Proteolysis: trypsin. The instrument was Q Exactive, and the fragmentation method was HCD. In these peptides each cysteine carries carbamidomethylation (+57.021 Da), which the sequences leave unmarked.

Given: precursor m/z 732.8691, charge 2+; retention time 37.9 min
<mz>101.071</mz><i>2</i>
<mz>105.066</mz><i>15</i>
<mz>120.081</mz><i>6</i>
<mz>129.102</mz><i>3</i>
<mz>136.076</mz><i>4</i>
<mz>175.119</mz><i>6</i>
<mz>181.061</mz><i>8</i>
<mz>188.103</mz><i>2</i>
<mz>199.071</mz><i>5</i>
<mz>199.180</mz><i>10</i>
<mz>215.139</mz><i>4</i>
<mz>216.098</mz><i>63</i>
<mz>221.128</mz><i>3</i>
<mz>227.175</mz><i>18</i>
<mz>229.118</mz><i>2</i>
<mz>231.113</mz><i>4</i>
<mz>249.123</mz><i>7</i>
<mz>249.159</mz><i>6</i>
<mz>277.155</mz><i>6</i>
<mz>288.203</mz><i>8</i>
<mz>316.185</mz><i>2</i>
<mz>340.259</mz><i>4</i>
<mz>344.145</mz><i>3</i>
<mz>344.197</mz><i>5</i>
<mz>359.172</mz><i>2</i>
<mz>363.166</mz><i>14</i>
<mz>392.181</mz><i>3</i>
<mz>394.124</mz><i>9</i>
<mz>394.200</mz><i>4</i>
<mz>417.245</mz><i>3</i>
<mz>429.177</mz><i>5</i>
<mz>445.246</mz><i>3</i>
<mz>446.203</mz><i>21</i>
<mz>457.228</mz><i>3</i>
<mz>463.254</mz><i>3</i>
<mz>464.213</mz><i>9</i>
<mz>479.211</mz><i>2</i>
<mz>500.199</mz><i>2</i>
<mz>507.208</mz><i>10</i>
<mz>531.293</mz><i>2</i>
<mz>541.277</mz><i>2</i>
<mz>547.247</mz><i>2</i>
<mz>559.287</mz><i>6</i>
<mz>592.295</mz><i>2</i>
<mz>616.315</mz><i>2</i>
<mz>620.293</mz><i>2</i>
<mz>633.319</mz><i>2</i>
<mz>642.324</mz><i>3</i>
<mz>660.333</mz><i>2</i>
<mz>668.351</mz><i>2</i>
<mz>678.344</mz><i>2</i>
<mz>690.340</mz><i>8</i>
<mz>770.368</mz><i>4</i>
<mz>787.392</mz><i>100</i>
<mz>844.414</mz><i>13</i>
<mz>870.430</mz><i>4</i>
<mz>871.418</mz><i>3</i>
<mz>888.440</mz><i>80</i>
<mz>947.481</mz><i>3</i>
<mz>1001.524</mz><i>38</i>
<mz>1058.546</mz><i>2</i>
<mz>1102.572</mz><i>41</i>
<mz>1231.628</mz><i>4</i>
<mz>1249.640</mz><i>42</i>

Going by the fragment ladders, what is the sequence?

At charge 2+, a precursor m/z of 732.8691 gives a neutral mass of 1463.724 Da.

Starting from water plus a proton (19.018), the y series reads from the C-terminus:
y1 175.119: +156.101 = R
y2 288.203: +113.084 = L/I
y3 417.245: +129.042 = maybe E
y5 633.319: +216.074 = a gap that may be D + T, or E + S (this step gives no order)
y6 690.340: +57.021 = G
y7 787.392: +97.052 = P
y8 888.440: +101.048 = T
y9 1001.524: +113.084 = L/I
y10 1102.572: +101.048 = T
y11 1249.640: +147.068 = F
Intact peptide (MH+) less the final y ion: 215.09 = a gap that may be N + T, or Q + S (this step gives no order)

b series, N-terminal residue first, counted from a proton (1.007):
b2 216.098: +215.091 = a gap that may be N + T, or Q + S (this step gives no order)
b3 363.166: +147.068 = F
b4 464.213: +101.047 = T
b6 678.344: +214.131 = a gap that may be L/I + T (this step gives no order)

That gives {215.091}FTLTPG{216.074}{129.042}LR; these steps do not settle the rest. Each L may be isoleucine.

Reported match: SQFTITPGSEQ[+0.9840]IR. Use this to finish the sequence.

SQ weighs 215.091, for the gap of 215.091.
SE weighs 216.075, for the gap of 216.074.
Q[+0.9840] weighs 129.043, for the gap of 129.042.
Peptide mass: 1463.726 Da (calculated).

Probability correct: 0.99
Annotated peaks:
101.071	immonium Q
120.081	immonium F
175.119	y1
188.103	a2
199.071	b2-NH3
215.139	int(TI)
216.098	b2
221.128	int(FT-CO)
231.113	int(FT-H2O)
249.123	int(FT)
288.203	y2
316.185	int(TIT)
363.166	b3
394.200	y7++
417.245	y3
446.203	b4-H2O
463.254	int(FTIT)
464.213	b4
500.199	int(PGSEQ[+0.9840])
559.287	b5-H2O
616.315	y11-H2O++
633.319	y5
660.333	b6-H2O
678.344	b6
690.340	y6
770.368	y7-NH3
787.392	y7
870.430	y8-H2O
871.418	y8-NH3
888.440	y8
1001.524	y9
1102.572	y10
1231.628	y11-H2O
1249.640	y11